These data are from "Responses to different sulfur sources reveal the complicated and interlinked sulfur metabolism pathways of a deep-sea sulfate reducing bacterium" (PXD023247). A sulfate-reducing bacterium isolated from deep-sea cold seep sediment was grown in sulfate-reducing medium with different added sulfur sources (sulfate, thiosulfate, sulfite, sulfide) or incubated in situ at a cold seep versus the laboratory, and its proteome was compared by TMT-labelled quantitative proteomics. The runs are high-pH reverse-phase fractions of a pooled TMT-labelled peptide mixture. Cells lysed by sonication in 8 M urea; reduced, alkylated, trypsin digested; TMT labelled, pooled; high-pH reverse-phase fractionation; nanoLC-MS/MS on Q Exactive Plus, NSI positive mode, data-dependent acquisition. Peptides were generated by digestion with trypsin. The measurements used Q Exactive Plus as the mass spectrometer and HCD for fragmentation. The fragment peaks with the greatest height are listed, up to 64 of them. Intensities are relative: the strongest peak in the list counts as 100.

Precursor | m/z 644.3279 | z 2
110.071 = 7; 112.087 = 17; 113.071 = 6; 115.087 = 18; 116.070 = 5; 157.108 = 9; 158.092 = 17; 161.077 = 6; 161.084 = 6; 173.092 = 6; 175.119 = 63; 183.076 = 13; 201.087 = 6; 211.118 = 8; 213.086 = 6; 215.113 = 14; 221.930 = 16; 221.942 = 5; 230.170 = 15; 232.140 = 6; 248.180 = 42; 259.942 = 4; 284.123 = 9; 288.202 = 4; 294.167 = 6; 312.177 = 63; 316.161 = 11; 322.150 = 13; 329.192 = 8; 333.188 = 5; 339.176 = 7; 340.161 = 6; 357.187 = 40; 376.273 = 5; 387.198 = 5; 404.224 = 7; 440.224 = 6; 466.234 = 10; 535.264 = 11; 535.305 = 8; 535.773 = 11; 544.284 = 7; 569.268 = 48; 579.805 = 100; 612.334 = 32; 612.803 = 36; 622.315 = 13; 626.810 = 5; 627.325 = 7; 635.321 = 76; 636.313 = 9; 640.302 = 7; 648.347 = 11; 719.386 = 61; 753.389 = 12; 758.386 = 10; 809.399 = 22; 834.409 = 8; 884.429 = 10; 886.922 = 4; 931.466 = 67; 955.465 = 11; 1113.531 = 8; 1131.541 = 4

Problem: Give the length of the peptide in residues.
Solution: Length: 12 residues.

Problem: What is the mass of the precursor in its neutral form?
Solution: Take the m/z, subtract 1.00728, multiply what remains by 2, and you get 1286.641 Da.

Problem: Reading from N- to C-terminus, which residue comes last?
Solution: Arginine, R.

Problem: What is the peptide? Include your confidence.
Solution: EARPDAIMATGR (very strong)

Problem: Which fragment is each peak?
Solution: 175.12 y1 | 232.14 y2 | 333.19 y3 | 404.22 y4 | 535.26 y5 | 648.35 y6 | 719.39 y7 | 834.41 y8 | 931.47 y9 | 466.23 y9++ | 544.28 y10++ | 579.81 y11++ | 201.09 b2 | 357.19 b3 | 569.27 b5 | 640.30 b6 | 753.39 b7 | 884.43 b8 | 955.47 b9 | 1113.53 b11 | 157.11 y1-H2O | 158.09 y1-NH3 | 215.11 y2-NH3 | 316.16 y3-NH3 | 387.20 y4-NH3 | 535.77 y10-NH3++ | 183.08 b2-H2O | 339.18 b3-H2O | 340.16 b3-NH3 | 173.09 a2 | 329.19 a3 | 635.32 prec-H2O++ | 213.09 int PD | 284.12 int PDA | 440.22 int ARPD | 112.09 Imm-R-NH3

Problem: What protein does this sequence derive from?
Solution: Malate dehydrogenase (E8L03_13895, A0ABX6NIA6), residues 298 to 309; it is shared, with other genes numbering 1.

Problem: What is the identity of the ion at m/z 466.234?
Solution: m/z 466.234 is due to y9++, that is, the last 9 residues (PDAIMATGR), charge 2+.

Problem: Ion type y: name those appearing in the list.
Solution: y1, y2, y3, y4, y5, y6, y7, y8, y9, y10 and y11.

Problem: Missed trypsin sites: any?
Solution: The peptide contains none.